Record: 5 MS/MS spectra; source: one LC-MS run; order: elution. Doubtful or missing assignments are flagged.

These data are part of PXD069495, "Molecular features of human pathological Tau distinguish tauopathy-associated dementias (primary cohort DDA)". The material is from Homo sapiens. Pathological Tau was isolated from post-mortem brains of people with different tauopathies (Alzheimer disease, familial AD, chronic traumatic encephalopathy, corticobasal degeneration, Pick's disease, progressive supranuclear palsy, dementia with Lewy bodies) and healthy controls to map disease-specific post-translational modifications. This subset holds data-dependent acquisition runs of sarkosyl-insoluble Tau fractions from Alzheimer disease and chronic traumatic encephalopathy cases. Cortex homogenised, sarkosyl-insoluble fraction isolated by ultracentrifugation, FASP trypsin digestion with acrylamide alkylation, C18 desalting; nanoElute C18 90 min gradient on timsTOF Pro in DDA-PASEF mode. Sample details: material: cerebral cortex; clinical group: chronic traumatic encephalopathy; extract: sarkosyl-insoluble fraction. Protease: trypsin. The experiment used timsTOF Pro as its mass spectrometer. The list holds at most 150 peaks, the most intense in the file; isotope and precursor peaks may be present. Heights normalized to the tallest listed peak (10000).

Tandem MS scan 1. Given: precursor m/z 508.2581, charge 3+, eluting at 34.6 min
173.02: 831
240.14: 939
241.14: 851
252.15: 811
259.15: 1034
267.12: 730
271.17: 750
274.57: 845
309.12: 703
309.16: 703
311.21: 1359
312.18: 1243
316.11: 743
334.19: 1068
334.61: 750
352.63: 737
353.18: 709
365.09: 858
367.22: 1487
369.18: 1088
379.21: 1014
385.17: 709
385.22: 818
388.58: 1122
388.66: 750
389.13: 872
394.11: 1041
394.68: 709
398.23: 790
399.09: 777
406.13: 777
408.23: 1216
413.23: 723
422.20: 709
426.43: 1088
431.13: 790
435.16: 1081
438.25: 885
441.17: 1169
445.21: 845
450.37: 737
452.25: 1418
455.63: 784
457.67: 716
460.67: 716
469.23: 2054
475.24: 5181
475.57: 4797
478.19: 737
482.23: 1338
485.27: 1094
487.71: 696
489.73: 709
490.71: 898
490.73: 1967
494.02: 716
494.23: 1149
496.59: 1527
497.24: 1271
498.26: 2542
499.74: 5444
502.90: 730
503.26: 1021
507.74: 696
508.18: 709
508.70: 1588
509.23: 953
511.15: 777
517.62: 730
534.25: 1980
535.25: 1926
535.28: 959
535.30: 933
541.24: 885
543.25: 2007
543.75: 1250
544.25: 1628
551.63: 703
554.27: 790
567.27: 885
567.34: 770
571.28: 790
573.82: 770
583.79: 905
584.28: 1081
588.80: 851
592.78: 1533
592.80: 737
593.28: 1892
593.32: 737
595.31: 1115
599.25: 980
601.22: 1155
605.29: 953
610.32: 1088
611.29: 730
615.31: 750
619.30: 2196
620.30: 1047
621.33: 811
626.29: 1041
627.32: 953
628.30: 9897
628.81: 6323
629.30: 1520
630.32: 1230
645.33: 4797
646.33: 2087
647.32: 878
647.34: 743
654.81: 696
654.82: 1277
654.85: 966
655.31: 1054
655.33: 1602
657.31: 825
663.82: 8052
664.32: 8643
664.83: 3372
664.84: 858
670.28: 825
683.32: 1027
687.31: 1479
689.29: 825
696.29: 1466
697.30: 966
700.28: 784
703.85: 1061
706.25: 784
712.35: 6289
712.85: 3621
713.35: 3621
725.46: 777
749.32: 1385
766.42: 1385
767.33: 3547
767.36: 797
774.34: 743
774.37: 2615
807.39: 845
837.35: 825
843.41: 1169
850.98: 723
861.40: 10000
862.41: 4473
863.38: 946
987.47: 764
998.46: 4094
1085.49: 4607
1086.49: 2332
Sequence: VPAAVSHSEFWHR (0.99)
Error: +3.1 ppm
Explained peaks: 240.14 = internal PAA, 312.18 = y2, 422.20 = y6-H2O++, 441.17 = internal SHSE, 475.24 = y12+++, 475.57 = y12+++ M+1, 490.73 = y7-H2O++, 498.26 = y3, 499.74 = y7++, 534.25 = y8-H2O++, 543.25 = y8++, 543.75 = y8++ M+1, 544.25 = y8++ M+2, 583.79 = y9-H2O++, 584.28 = y9-NH3++, 592.78 = y9++, 593.28 = y9++ M+1, 619.30 = y10-H2O++, 627.32 = y4-H2O, 628.30 = y10++, 628.81 = y10++ M+1, 645.33 = y4, 646.33 = y4 M+1, 647.34 = y4 M+2, 654.82 = y11-H2O++, 655.31 = y11-NH3++, 663.82 = y11++, 664.32 = y11++ M+1, 664.83 = y11++ M+2, 703.85 = y12-NH3++, 712.35 = y12++, 712.85 = y12++ M+1, 713.35 = y12++ M+2, 774.37 = y5, 843.41 = y6-H2O, 861.40 = y6, 862.41 = y6 M+1, 998.46 = y7, 1085.49 = y8, 1086.49 = y8 M+1

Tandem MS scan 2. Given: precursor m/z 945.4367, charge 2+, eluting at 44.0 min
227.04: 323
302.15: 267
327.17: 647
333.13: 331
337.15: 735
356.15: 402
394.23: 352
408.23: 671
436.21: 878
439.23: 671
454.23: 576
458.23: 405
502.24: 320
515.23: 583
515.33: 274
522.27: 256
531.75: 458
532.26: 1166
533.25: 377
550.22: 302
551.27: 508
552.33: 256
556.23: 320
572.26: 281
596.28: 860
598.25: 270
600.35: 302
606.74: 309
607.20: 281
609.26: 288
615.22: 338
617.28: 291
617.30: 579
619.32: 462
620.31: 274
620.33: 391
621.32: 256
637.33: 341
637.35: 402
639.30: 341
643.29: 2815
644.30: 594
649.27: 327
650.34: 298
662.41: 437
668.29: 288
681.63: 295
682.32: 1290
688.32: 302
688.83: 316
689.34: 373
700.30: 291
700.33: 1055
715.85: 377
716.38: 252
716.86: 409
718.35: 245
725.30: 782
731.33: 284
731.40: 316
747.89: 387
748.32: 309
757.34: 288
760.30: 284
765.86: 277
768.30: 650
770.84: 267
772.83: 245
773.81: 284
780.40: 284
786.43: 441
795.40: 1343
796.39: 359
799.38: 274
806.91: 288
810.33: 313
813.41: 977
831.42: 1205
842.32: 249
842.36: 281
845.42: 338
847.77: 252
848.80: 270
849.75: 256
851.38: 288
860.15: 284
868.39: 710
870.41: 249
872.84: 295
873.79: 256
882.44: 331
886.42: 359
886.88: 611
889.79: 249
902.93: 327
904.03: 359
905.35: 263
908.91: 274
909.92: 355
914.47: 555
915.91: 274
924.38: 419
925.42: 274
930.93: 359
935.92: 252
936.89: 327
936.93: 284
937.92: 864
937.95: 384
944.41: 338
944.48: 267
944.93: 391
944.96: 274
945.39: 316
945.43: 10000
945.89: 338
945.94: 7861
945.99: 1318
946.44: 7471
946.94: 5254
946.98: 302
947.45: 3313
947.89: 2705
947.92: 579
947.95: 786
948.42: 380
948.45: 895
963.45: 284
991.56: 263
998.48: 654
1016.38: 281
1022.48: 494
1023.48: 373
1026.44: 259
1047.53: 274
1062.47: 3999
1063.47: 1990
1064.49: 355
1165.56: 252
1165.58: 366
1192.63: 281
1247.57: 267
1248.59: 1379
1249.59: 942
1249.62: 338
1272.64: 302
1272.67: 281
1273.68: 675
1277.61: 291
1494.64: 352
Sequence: APSAGMQPQPSLC(pam)SSAMR (0.60)
Explained peaks: 327.17 = b4, 515.23 = b6, 533.25 = y5-H2O, 551.27 = y5, 643.29 = b7, 644.30 = b7 M+1, 688.32 = y12++, 725.30 = y6, 851.38 = b9-NH3, 868.39 = b9, 909.92 = y17++, 925.42 = y8, 936.93 = precursor-NH3++, 945.43 = precursor++, 945.94 = precursor++ M+1, 946.44 = precursor++ M+2, 946.94 = precursor++ M+3, 1022.48 = y9, 1023.48 = y9 M+1, 1165.58 = b12, 1247.57 = y11

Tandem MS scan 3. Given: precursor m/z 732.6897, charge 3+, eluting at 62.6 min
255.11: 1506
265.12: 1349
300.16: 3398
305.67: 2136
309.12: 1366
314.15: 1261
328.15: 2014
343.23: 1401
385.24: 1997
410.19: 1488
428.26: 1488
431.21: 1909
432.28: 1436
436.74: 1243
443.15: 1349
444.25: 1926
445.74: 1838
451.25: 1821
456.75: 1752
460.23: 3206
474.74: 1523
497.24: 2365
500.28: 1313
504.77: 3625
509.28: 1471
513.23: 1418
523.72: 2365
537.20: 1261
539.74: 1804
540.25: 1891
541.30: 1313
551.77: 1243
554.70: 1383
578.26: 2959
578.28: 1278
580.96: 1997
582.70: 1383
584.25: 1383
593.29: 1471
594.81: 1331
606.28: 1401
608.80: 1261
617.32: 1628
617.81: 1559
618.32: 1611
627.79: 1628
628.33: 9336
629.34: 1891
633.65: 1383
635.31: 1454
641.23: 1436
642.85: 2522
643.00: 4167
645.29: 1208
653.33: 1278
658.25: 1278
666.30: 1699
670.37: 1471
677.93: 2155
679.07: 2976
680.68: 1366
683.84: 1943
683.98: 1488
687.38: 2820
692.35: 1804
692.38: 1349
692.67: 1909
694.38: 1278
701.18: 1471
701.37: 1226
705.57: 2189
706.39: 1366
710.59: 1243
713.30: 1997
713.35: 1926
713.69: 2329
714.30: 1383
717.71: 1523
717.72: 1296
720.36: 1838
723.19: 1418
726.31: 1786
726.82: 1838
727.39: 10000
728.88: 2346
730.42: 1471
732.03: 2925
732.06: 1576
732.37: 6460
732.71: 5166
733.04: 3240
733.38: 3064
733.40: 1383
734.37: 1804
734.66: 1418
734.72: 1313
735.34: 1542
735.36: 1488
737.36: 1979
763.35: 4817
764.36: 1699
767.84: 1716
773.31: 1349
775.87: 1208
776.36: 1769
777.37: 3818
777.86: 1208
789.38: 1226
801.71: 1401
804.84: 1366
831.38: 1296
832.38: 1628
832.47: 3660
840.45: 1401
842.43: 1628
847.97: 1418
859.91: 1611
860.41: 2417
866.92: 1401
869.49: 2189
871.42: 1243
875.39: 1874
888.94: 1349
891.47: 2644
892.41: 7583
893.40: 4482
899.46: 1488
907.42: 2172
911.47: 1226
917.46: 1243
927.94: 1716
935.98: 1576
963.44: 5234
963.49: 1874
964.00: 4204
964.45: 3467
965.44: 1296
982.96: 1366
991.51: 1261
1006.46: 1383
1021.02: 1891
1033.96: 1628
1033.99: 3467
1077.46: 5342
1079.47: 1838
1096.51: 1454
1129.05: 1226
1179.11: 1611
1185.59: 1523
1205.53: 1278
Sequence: IADISQVYTQNAEM(ox)RPLGC(pam) (0.60) / IADISQVYTQNAEMRP(ox)LGC(pam) (0.05)
Explained peaks, taking the likeliest candidate: 300.16 = b3, 314.15 = internal QNA, 460.23 = y4, 500.28 = b5, 628.33 = b6, 645.29 = y11-NH3++, 726.31 = y12-H2O++, 726.82 = y12-NH3++, 727.39 = b7, 735.34 = y12++, 763.35 = y6, 775.87 = y13-H2O++, 776.36 = y13-NH3++, 859.91 = b15-H2O++, 860.41 = b15-NH3++, 875.39 = y7-NH3, 892.41 = y7, 963.44 = y8, 964.45 = y8 M+1, 991.51 = b9, 1006.46 = y17++, 1077.46 = y9, 1205.53 = y10

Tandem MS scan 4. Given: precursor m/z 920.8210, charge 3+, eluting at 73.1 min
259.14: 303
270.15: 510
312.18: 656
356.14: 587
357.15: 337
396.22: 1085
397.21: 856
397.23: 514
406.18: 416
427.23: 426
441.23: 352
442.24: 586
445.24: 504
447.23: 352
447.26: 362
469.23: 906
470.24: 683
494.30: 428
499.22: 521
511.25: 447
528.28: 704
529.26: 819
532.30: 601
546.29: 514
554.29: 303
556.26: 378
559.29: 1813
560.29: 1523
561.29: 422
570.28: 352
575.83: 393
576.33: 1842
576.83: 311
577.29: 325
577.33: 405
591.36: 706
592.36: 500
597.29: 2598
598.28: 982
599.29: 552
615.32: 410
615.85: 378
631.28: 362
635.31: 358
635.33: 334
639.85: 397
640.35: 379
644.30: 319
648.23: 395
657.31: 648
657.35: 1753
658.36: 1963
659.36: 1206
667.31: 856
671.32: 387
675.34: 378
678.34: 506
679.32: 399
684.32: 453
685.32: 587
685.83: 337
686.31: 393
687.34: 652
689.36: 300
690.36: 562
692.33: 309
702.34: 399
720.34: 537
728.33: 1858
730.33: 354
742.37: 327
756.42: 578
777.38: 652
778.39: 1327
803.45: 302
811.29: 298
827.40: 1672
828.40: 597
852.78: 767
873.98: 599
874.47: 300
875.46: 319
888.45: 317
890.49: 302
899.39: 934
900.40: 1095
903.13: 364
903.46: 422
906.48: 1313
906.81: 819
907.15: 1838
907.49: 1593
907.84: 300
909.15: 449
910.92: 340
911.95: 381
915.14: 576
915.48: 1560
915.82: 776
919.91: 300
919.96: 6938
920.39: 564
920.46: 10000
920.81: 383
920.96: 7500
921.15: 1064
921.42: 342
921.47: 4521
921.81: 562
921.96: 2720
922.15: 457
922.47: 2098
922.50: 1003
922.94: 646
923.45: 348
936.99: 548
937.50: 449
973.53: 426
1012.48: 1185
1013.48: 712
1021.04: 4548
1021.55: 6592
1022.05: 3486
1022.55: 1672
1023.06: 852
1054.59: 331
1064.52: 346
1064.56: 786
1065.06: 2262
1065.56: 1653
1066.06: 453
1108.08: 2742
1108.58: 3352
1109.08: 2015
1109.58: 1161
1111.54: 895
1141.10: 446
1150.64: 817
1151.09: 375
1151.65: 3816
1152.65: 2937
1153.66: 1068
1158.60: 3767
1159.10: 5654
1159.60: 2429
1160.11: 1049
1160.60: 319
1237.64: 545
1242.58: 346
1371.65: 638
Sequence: VSTR(cit)TSSPAQGAEASVSALRPDLGFVR (0.40)
Explained peaks: 270.15 = b3-H2O, 427.23 = b4-H2O, 445.24 = b4, 528.28 = b5-H2O, 529.26 = b5-NH3, 546.29 = b5, 591.36 = y5, 615.32 = b6-H2O, 615.85 = y11++, 689.36 = y6-NH3, 702.34 = b7-H2O, 720.34 = b7, 803.45 = y7, 888.45 = b9, 915.14 = precursor-NH3+++, 915.48 = precursor-NH3+++ M+1, 915.82 = precursor-NH3+++ M+2, 920.81 = precursor+++, 921.15 = precursor+++ M+1, 936.99 = y18++, 937.50 = y18++ M+1, 1021.04 = y20++, 1021.55 = y20++ M+1, 1022.05 = y20++ M+2, 1022.55 = y20++ M+3, 1064.56 = y21++, 1108.08 = y22++, 1108.58 = y22++ M+1, 1109.08 = y22++ M+2, 1109.58 = y22++ M+3, 1158.60 = y23++, 1159.10 = y23++ M+1, 1159.60 = y23++ M+2, 1160.11 = y23++ M+3

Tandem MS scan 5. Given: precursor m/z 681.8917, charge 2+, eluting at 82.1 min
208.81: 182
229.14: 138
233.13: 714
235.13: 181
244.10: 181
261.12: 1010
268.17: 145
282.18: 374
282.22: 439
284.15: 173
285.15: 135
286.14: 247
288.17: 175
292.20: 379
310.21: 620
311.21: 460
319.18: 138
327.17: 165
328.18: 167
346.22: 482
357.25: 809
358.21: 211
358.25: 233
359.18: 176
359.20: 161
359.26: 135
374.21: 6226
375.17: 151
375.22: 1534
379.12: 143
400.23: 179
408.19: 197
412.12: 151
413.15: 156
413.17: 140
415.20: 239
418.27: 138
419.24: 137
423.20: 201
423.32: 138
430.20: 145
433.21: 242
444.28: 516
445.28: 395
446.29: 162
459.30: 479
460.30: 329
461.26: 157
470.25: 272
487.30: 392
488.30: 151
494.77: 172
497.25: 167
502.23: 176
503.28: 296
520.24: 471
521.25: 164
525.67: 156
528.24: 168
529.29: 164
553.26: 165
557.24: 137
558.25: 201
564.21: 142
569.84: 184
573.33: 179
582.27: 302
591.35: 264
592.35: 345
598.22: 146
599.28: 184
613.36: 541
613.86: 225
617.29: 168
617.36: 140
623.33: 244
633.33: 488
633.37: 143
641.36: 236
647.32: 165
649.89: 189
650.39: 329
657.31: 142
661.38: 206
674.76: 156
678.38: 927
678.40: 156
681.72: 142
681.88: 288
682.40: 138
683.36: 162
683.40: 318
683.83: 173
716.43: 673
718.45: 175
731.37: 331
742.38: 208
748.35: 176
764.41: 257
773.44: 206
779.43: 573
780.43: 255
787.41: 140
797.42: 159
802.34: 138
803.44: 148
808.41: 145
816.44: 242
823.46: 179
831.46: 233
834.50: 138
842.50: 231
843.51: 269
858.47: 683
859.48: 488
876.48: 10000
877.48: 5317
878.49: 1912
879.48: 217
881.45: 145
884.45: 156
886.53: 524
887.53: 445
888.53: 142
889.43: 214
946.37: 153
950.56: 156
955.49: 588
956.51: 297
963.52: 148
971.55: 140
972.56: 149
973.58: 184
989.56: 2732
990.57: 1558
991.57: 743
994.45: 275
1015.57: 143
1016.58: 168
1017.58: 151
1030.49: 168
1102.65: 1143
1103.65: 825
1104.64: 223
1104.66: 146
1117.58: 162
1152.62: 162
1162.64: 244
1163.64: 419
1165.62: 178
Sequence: M(ox)LLIPTSFSPLK (0.99)
Error: +4.4 ppm
Explained peaks: 233.13 = a2, 261.12 = b2, 286.14 = internal PTS, 310.21 = b3-CH4SO, 346.22 = a3, 357.25 = y3, 358.25 = y3 M+1, 374.21 = b3, 375.22 = b3 M+1, 433.21 = internal PTSF, 444.28 = y4, 459.30 = a4, 487.30 = b4, 488.30 = b4 M+1, 520.24 = internal PTSFS, 521.25 = internal PTSFS M+1, 591.35 = y5, 649.89 = precursor-CH4SO++, 678.38 = y6, 779.43 = y7, 780.43 = y7 M+1, 858.47 = y8-H2O, 859.48 = y8-H2O M+1, 876.48 = y8, 877.48 = y8 M+1, 878.49 = y8 M+2, 879.48 = y8 M+3, 971.55 = y9-H2O, 972.56 = y9-NH3, 989.56 = y9, 990.57 = y9 M+1, 991.57 = y9 M+2, 1102.65 = y10, 1103.65 = y10 M+1, 1104.66 = y10 M+2